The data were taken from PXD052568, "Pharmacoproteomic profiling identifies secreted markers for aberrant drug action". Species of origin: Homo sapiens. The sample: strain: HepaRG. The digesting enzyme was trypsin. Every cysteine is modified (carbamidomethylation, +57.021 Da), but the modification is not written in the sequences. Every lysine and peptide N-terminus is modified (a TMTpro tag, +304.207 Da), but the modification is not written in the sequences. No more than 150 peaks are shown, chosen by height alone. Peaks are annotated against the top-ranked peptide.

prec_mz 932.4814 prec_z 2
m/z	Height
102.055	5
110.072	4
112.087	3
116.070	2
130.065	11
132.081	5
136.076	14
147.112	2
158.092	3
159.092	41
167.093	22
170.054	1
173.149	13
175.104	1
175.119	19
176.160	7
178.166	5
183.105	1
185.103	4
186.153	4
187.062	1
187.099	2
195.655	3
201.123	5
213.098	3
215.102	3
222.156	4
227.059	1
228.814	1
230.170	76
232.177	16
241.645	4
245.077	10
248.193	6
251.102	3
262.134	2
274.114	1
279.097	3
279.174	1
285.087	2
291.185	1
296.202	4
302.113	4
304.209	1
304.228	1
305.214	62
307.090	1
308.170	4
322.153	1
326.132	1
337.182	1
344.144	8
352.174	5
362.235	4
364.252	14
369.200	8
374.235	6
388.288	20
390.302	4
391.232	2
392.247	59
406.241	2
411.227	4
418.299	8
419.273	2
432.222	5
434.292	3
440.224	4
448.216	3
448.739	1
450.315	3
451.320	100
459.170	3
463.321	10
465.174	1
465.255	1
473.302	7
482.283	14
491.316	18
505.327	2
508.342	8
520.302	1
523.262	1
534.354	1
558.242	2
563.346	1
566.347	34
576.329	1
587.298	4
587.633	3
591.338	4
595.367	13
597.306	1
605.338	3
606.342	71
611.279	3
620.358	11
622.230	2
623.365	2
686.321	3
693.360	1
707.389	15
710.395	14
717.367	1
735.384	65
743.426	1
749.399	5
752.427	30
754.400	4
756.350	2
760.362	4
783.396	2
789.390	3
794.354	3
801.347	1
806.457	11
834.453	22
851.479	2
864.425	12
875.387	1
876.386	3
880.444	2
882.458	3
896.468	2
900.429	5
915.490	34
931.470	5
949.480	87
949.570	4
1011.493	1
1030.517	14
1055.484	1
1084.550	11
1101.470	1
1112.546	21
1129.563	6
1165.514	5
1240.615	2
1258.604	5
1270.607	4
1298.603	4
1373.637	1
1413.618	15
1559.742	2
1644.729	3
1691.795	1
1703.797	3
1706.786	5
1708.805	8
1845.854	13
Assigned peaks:
* 102.055 = imm. E
* 136.076 = imm. Y
* 159.092 = imm. W
* 215.102 = internal VD
* 245.077 = internal DE
* 251.102 = internal N[Deamidated]Y-CO
* 279.097 = internal N[Deamidated]Y
* 302.113 = internal WD
* 305.214 = cleaved tag
* 326.132 = internal VDE-H2O
* 344.144 = internal VDE
* 364.252 = a1
* 392.247 = b1
* 434.292 = y1-NH3
* 451.320 = y1
* 459.170 = internal DEVN[Deamidated]
* 463.321 = a2
* 465.174 = internal N[Deamidated]YW
* 473.302 = b2-H2O
* 491.316 = b2
* 566.347 = y2
* 606.342 = b3
* 707.389 = a4
* 717.367 = b4-H2O
* 735.384 = b4
* 752.427 = y3
* 806.457 = a5
* 834.453 = b5
* 915.490 = y4
* 949.480 = b6
* 1030.517 = y5
* 1084.550 = a7
* 1112.546 = b7
* 1240.615 = y7-H2O
Possible identities:
1. SVDEVN[Deamidated]YWDK	almost certain, 99%
Elemental formula: C72[13C]14H128N14[15N]4O27 | Precursor mass error: -3.5 ppm | Share of listed intensity explained: 58% | Bonds covered: 9 of 9 | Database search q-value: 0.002 | Protein's organism: Homo sapiens | Order not shown by the fragments: none